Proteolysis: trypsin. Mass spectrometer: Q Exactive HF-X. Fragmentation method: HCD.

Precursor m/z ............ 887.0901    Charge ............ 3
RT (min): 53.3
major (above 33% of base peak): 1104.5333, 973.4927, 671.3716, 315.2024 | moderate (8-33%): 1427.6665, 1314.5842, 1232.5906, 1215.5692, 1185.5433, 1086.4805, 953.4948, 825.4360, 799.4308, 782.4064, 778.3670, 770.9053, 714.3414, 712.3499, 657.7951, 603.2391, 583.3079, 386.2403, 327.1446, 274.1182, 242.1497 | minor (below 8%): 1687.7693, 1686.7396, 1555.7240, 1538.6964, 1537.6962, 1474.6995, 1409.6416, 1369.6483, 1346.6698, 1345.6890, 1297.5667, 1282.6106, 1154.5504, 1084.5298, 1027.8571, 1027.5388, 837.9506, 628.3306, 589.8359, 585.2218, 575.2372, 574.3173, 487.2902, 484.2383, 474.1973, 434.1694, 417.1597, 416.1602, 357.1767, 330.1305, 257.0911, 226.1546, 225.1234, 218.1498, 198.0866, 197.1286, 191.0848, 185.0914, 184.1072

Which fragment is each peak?
218.15 [y_2 +AK] | 315.20 [y_3 +P] | 386.24 [y_4 +A] | 487.29 [y_5 +T] | 574.32 [y_6 +S] | 671.37 [y_7 +P] | 799.43 [y_8 +Q] | 973.49 [y_10 +SS] | 1104.53 [y_11 +M] | 1232.59 [y_12 +Q] | 274.12 [b_2 +WS] | 474.20 [b_4 +AE] | 603.24 [b_5 +E] | 1086.48 [b_9] | 1185.54 [b_10 +V] | 1314.58 [b_11 +E] | 657.80 [b_11^2] | 1427.67 [b_12 +L] | 714.34 [b_12^2] | 1555.72 [b_13 +Q] | 778.37 [b_13^2] | 782.41 [y_8-NH3] | 1215.57 [y_12-NH3] | 1084.53 [y_20-H2O^2] | 327.14 [b_3-H2O] | 1297.57 [b_11-NH3] | 1538.70 [b_13-NH3] | 185.09 [int(PS)] | 226.15 [int(PK)] | 242.15 [int(LQ)] | 330.13 [int(AEE)] | 357.18 [int(PSTA)] | 417.16 [int(SAEE)] | 434.17 [int(QMSS)] | 484.24 [int(EEPK)] | 583.31 [int(PKEEV)] | 712.35 [int(PKEEVE)]

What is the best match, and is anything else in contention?
* WSAEEPKEEVELQMSSQPSTAPAK 99%

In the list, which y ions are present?
y2, y3, y4, y5, y6, y7, y8, y10, y11 and y12.

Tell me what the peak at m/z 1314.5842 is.
m/z 1314.5842, ion b_11, the first 11 residues (WSAEEPKEEVE), charge 1+.

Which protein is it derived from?
Developmental pluripotency-associated protein 4 (Dppa4, Q8CCG4), residues 9 to 32.